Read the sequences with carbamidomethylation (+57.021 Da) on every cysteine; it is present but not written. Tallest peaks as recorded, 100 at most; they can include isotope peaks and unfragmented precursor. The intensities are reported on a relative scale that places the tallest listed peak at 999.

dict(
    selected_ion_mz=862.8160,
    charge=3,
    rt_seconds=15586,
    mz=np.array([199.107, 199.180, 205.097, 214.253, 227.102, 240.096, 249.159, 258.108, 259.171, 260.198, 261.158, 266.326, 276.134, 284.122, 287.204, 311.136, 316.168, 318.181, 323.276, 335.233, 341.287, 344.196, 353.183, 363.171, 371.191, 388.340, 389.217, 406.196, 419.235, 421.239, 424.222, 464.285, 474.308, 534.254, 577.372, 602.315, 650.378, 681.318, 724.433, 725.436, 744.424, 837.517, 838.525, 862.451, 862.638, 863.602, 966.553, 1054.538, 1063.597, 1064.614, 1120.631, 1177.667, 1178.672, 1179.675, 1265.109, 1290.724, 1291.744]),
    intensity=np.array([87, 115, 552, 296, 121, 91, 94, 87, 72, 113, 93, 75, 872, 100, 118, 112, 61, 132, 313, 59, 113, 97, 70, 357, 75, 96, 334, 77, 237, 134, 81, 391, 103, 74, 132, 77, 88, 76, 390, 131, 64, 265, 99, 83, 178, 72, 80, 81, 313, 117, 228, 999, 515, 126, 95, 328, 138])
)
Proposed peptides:
- GFALLFYLEQ(+0.98)LLGGPEIFLGFLK (0.70)
- GFALLFYLEQLLGGPEIFLGFLK picked at isotope +1 (0.30)
From protein: Leukotriene A-4 hydrolase (LTA4H, P09960); Residues: 387-409; Protein's organism: Homo sapiens; Observed mass: 2585.426 Da
Explained peaks, taking the likeliest candidate: PE-CO internal = 199.107, b2 = 205.097, PE internal = 227.102, y2 = 260.198, LF internal = 261.158, b3 = 276.134, GPE internal = 284.122, FY internal = 311.136, FLG internal = 318.181, b4 = 389.217, YLE internal = 406.196, LFY internal = 424.222, y4 = 464.285, y5 = 577.372, y6 = 724.433, y6 13C = 725.436, y7 = 837.517, y7 13C = 838.525, y8 = 966.553, b9 = 1054.538, y9 = 1063.597, y10 = 1120.631, y11 = 1177.667, y11 13C = 1178.672, y11 13C2 = 1179.675, y12 = 1290.724

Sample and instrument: The sample comes from Homo sapiens. Sample conditions: material: cell line; strain: OVKATE. The peptides come from proteins digested with trypsin. Dissociation method: HCD.